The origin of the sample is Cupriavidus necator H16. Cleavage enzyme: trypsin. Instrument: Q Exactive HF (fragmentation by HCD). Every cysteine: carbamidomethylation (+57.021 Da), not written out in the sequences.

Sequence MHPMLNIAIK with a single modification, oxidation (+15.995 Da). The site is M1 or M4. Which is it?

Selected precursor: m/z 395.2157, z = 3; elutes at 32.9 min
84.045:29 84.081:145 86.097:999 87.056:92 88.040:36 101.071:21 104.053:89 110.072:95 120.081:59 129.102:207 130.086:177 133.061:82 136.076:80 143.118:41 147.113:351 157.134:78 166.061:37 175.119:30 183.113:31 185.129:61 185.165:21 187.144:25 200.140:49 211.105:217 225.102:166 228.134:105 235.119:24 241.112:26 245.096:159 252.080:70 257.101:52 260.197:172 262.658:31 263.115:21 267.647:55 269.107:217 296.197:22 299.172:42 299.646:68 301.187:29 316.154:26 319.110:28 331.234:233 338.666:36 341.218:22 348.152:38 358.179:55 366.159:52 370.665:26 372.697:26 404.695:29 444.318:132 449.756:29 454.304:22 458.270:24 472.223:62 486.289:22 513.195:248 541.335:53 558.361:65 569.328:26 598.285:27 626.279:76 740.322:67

It sits on M4: MHPM(ox)LNIAIK. M4 accounts for b2+ at 269.107, b3+ at 366.159 and y8++ at 458.270, which M1 cannot do.

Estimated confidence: very high
Labelled peaks: 84.081 (immonium K-NH3), 86.097 (immonium L/I), 87.056 (immonium N), 104.053 (immonium M), 110.072 (immonium H), 129.102 (y1-H2O+), 130.086 (y1-NH3+), 147.113 (y1+), 157.134 (int. IA-CO), 185.129 (int. IA), 200.140 (int. LN-CO), 228.134 (int. LN), 235.119 (int. HP), 241.112 (a2+), 245.096 (int. PM(ox)), 257.101 (b4++), 260.197 (y2+), 269.107 (b2+), 299.172 (int. NIA), 331.234 (y3+), 341.218 (int. LNI), 348.152 (b3-H2O+), 358.179 (int. PM(ox)L), 366.159 (b3+), 370.665 (b6++), 444.318 (y4+), 449.756 (y8-NH3++), 458.270 (y8++), 472.223 (int. PM(ox)LN), 513.195 (b4+), 541.335 (y5-NH3+), 558.361 (y5+), 598.285 (a5+), 626.279 (b5+), 740.322 (b6+)